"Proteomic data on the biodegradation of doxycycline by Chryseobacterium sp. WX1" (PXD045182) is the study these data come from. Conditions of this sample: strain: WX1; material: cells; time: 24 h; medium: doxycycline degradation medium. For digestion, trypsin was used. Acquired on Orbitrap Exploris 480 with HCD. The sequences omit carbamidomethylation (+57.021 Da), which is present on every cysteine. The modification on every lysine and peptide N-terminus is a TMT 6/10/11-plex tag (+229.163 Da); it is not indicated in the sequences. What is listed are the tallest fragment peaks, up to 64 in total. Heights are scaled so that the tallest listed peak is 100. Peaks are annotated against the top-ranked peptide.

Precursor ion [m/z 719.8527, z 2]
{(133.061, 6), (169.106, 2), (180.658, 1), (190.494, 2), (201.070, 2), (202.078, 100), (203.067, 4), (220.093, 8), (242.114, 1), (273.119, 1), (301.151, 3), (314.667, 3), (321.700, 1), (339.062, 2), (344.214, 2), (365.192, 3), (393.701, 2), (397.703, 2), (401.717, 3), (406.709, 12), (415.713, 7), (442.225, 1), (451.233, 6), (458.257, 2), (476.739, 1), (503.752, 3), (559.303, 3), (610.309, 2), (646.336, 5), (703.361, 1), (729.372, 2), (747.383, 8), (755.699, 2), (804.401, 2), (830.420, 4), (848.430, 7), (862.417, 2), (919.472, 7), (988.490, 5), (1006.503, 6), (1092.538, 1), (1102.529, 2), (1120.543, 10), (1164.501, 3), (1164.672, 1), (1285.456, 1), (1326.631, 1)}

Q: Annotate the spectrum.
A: 133.06 (y1 +N); 220.09 (y2 +S); 344.21 (b1 +N); 458.26 (b2 +N); 559.30 (b3 +T); 646.34 (b4 +S); 747.38 (b5 +T); 848.43 (b6 +T); 919.47 (b7 +A); 1006.50 (b8 +S); 1120.54 (b9 +N); 203.07 (y2-NH3); 301.15 (y3-H2O); 729.37 (b5-H2O); 830.42 (b6-H2O); 988.49 (b8-H2O); 1102.53 (b9-H2O); 273.12 (int ASN)

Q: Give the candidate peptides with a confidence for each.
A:
1. NNTSTTASNVSN [0.99]

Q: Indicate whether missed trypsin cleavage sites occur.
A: None present.

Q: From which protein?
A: Alpha-2-macroglobulin domain-containing protein (EU348_02905, A0A411DIF3, Chryseobacterium indologenes), residues 1404 to 1415; number of other genes with the same peptide: 1.

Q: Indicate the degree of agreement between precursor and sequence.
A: Error +0.7 ppm vs. calculated m/z 719.8522.

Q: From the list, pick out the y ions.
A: y1 and y2.